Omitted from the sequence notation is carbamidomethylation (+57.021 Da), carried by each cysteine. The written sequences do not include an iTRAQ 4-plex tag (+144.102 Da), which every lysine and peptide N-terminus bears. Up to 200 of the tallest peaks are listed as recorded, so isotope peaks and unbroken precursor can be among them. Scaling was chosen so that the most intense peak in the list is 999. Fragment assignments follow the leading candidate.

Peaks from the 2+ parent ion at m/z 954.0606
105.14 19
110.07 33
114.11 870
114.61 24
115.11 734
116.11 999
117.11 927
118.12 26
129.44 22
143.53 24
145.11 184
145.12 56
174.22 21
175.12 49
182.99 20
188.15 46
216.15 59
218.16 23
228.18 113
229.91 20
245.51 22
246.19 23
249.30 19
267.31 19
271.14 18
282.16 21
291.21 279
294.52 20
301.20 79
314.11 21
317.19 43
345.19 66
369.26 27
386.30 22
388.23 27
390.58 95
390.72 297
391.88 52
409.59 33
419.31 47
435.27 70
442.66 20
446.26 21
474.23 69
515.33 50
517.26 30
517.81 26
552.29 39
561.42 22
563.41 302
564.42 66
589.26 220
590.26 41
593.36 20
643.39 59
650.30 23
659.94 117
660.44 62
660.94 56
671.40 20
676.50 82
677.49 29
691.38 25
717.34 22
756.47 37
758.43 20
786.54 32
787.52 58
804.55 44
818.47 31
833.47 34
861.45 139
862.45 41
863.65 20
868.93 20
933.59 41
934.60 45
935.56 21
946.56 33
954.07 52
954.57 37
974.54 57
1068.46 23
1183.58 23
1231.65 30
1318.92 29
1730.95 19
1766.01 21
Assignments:
* 114.11 = reporter ion
* 115.11 = reporter ion
* 116.11 = reporter ion
* 117.11 = reporter ion
* 118.12 = reporter ion isotope
* 145.11 = tag ion
* 188.15 = a1
* 216.15 = b1
* 291.21 = y1
* 317.19 = a2
* 345.19 = b2
* 388.23 = internal-DK
* 474.23 = b3
* 515.33 = y6-NH3²⁺
* 552.29 = b7²⁺
* 563.41 = y2
* 564.42 = y2 isotope
* 589.26 = b4
* 590.26 = b4 isotope
* 643.39 = internal-KLEQ
* 659.94 = y7²⁺
* 660.44 = y7²⁺ isotope
* 660.94 = y7²⁺ 2nd isotope
* 676.50 = y3
* 786.54 = y4-H2O
* 787.52 = y4-NH3
* 804.55 = y4
* 833.47 = a5
* 861.45 = b5
* 862.45 = b5 isotope
* 933.59 = y5
* 934.60 = y5 isotope
* 954.07 = precursor²⁺
* 954.57 = precursor²⁺ isotope
* 974.54 = b6
* 1231.65 = b8
Candidate sequences:
1. AEEDKLEQIKK | high
PTMs: only the fixed ones | Elemental formula: C73[13C]12H147N19[15N]4O25 | Calculated monoisotopic mass: 1906.1222 Da | Intensity explained: 76% | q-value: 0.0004 | Protein match: Prolyl 4-hydroxylase subunit alpha-1 (P4HA1, P13674) | Residues: 48-58 | Precursor neutral mass: 1906.107 Da

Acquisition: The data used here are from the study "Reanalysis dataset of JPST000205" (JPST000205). The sample was obtained from Homo sapiens. Recorded for this sample: strain: HCT116; material: cells; health: colorectal cancer; itraq mix: metastatic clone (116, 117) vs non-metastatic parent clone (114, 115). The protein sample was treated with trypsin for digestion. Instrument used: LTQ Orbitrap Velos.